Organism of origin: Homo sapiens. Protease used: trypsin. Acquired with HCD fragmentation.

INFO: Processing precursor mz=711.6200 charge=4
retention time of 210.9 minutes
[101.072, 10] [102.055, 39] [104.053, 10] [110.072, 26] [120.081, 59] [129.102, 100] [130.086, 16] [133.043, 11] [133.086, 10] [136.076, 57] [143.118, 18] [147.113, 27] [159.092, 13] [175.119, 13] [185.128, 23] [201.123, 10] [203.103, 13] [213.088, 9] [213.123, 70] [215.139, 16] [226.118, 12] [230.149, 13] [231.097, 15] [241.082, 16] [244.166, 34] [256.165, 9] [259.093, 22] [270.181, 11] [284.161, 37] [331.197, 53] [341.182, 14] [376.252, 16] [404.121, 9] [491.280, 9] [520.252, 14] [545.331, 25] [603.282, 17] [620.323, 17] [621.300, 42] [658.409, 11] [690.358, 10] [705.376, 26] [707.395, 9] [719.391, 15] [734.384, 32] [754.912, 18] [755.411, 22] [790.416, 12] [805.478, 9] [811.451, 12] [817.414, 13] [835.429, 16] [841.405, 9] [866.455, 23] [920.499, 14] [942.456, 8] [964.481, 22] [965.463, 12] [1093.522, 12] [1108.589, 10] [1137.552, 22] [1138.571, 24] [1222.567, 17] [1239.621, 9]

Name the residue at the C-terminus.
Lysine, K.

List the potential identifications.
FRSETITEEELVGLMNKFVEDTKK
ID confidence: 0.99

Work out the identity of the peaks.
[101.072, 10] [?] [102.055, 39] [Imm-E] [104.053, 10] [Imm-M] [110.072, 26] [?] [120.081, 59] [Imm-F] [129.102, 100] [y(1)-H2O] [130.086, 16] [y(1)-NH3] [133.043, 11] [?] [133.086, 10] [?] [136.076, 57] [?] [143.118, 18] [?] [147.113, 27] [y(1)] [159.092, 13] [?] [175.119, 13] [?] [185.128, 23] [?] [201.123, 10] [?] [203.103, 13] [?] [213.088, 9] [?] [213.123, 70] [?] [215.139, 16] [?] [226.118, 12] [?] [230.149, 13] [?] [231.097, 15] [?] [241.082, 16] [?] [244.166, 34] [?] [256.165, 9] [?] [259.093, 22] [?] [270.181, 11] [internal LVG] [284.161, 37] [?] [331.197, 53] [?] [341.182, 14] [?] [376.252, 16] [y(3)] [404.121, 9] [?] [491.280, 9] [y(4)] [520.252, 14] [b(4)] [545.331, 25] [?] [603.282, 17] [b(5)-H2O] [620.323, 17] [y(5)] [621.300, 42] [b(5)] [658.409, 11] [?] [690.358, 10] [?] [705.376, 26] [y(12)^2] [707.395, 9] [?] [719.391, 15] [y(6)] [734.384, 32] [b(6)] [754.912, 18] [y(13)^2] [755.411, 22] [y(13)^2 iso1] [790.416, 12] [?] [805.478, 9] [?] [811.451, 12] [y(14)^2] [817.414, 13] [b(7)-H2O] [835.429, 16] [b(7)] [841.405, 9] [?] [866.455, 23] [y(7)] [920.499, 14] [?] [942.456, 8] [?] [964.481, 22] [b(8)] [965.463, 12] [?] [1093.522, 12] [b(9)] [1108.589, 10] [y(9)] [1137.552, 22] [?] [1138.571, 24] [?] [1222.567, 17] [b(10)] [1239.621, 9] [y(10)]

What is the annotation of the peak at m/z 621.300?
The peak at m/z 621.300 comes from b(5), that is, the first 5 residues (FRSET), charge 1+.

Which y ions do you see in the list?
y1, y3, y4, y5, y6, y7, y9, y10, y12, y13 and y14.

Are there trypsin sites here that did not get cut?
3, namely after R2, K17 and K23.